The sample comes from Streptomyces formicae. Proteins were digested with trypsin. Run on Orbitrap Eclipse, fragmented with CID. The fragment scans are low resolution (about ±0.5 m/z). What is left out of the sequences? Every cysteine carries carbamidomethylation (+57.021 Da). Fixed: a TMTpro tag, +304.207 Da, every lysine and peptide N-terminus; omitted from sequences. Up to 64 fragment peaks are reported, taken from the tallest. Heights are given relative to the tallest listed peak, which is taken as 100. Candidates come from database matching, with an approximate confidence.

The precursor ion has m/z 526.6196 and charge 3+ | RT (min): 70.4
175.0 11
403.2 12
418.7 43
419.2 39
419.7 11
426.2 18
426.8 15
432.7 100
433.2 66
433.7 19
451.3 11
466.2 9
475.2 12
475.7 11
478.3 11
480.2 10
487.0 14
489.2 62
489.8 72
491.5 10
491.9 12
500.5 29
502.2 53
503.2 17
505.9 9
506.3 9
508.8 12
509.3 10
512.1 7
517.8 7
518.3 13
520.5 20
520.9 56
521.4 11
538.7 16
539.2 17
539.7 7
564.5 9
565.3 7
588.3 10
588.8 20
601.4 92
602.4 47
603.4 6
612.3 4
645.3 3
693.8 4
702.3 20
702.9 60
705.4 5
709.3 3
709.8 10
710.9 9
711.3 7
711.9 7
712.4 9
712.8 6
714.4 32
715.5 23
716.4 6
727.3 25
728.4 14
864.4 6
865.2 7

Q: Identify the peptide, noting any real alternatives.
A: {"FCDHLVVLDR": 0.99}

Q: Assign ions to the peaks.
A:
ion	m/z
y1	175.0
y3	403.2
y4	502.2
y5	601.4
y6	714.4
y7++	426.2
b2	612.3
b3	727.3
b4	864.4
b4++	432.7
b5++	489.2
b6++	539.2
b7++	588.8
b9++	702.3
b3-H2O	709.3
parent-H2O+++	520.9
y4 M+1	503.2
y5 M+1	602.4
b3 M+1	728.4